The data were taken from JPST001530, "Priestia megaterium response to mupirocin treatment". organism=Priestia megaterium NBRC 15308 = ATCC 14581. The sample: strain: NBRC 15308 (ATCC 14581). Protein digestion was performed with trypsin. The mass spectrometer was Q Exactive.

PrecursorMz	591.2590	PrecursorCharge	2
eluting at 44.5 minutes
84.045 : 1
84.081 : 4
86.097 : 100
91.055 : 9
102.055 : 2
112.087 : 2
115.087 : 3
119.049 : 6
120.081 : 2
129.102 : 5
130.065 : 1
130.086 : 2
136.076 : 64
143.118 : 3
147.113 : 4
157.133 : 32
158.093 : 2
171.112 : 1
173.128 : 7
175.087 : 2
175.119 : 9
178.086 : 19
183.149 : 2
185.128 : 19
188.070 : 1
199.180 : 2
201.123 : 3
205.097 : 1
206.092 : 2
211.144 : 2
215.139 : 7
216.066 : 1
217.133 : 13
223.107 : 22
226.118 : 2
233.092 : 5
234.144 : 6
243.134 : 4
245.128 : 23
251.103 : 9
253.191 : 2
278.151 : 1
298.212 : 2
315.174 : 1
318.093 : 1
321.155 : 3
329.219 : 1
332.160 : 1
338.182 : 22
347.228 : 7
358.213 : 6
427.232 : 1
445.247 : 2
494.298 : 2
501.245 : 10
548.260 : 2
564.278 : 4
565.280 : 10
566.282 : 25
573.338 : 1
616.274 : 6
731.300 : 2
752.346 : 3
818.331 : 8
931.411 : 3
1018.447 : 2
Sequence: YSISDDYYR
Match confidence: very high, 99%
Other possibilities: none in contention
Formula: C53H72N12O19 | Error: -0.2 ppm | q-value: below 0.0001 | Protein: CamS sex pheromone cAM373 family protein (BG04_2580, A0A0B6ADF1) | Protein positions: 44-52 | Measured neutral mass: 1180.503 Da
Assignments: 86.097 imm(L/I), 136.076 imm(Y), 338.182 y2, 223.107 a2, 501.245 y3, 175.119 y1, 251.103 b2, 818.331 y6, 173.128 SI-CO internal, 616.274 y4, 233.092 b2-H2O, 321.155 y2-NH3, 931.411 y7, 201.123 SI internal, 158.093 y1-NH3, 1018.447 y8, 731.300 y5, 112.087 imm(R-NH3), 318.093 SDD internal